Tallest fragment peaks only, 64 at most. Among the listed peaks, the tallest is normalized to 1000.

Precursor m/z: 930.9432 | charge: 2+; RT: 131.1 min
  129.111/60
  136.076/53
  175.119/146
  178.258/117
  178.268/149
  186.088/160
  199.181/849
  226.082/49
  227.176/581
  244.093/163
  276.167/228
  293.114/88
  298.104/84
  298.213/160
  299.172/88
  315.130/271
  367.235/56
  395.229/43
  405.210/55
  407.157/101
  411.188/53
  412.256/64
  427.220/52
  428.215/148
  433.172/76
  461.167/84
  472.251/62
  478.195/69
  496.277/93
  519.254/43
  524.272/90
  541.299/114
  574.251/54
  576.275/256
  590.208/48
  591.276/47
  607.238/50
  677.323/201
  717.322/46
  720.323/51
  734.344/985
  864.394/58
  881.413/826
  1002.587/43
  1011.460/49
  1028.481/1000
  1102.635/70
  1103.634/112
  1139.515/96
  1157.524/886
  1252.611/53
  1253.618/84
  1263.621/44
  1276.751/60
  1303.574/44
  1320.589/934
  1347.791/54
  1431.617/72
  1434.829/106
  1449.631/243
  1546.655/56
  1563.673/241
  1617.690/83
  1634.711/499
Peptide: IIANEYEFFGTGNETR - firm
Molecular formula: C83H121N21O28
Calculated mass: 1859.8690 Da
Precursor error: +1.5 ppm
Matched intensity: 85%
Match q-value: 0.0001
Source protein: Probable nucleoside-diphosphate-sugar epimerase protein (RHE_CH00760, Q2KC62)
Organism: Rhizobium etli
Residues the ladder does not order: none
Interpreted peaks:
  129.111/60 <?>
  136.076/53 <imm Y>
  175.119/146 <y_1>
  178.258/117 <?>
  178.268/149 <?>
  186.088/160 <AN internal>
  199.181/849 <a_2>
  226.082/49 <NE-H2O internal>
  227.176/581 <b_2>
  244.093/163 <NE internal>
  276.167/228 <y_2>
  293.114/88 <EY internal>
  298.104/84 <?>
  298.213/160 <b_3>
  299.172/88 <IAN internal>
  315.130/271 <ANE internal>
  367.235/56 <?>
  395.229/43 <b_4-NH3>
  405.210/55 <y_3>
  407.157/101 <NEY internal>
  411.188/53 <?>
  412.256/64 <b_4>
  427.220/52 <?>
  428.215/148 <IANE internal>
  433.172/76 <?>
  461.167/84 <?>
  472.251/62 <?>
  478.195/69 <ANEY internal>
  496.277/93 <?>
  519.254/43 <y_4>
  524.272/90 <b_5-NH3>
  541.299/114 <b_5>
  574.251/54 <?>
  576.275/256 <y_5>
  590.208/48 <?>
  591.276/47 <?>
  607.238/50 <?>
  677.323/201 <y_6>
  717.322/46 <y_7-NH3>
  720.323/51 <?>
  734.344/985 <y_7>
  864.394/58 <y_8-NH3>
  881.413/826 <y_8>
  1002.587/43 <?>
  1011.460/49 <y_9-NH3>
  1028.481/1000 <y_9>
  1102.635/70 <?>
  1103.634/112 <?>
  1139.515/96 <y_10-H2O>
  1157.524/886 <y_10>
  1252.611/53 <?>
  1253.618/84 <?>
  1263.621/44 <?>
  1276.751/60 <?>
  1303.574/44 <?>
  1320.589/934 <y_11>
  1347.791/54 <?>
  1431.617/72 <y_12-H2O>
  1434.829/106 <?>
  1449.631/243 <y_12>
  1546.655/56 <y_13-NH3>
  1563.673/241 <y_13>
  1617.690/83 <y_14-NH3>
  1634.711/499 <y_14>

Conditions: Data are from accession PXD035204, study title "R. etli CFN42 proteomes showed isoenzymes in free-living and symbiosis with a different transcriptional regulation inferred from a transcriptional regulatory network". Derived from Rhizobium etli CFN 42. Recorded for this sample: strain: CFN42; material: free-living cells; setting: free-living culture; time: 6 h growth; medium: minimal medium with ammonium chloride and succinate. The digesting enzyme was trypsin. How were the spectra acquired? On LTQ, using HCD.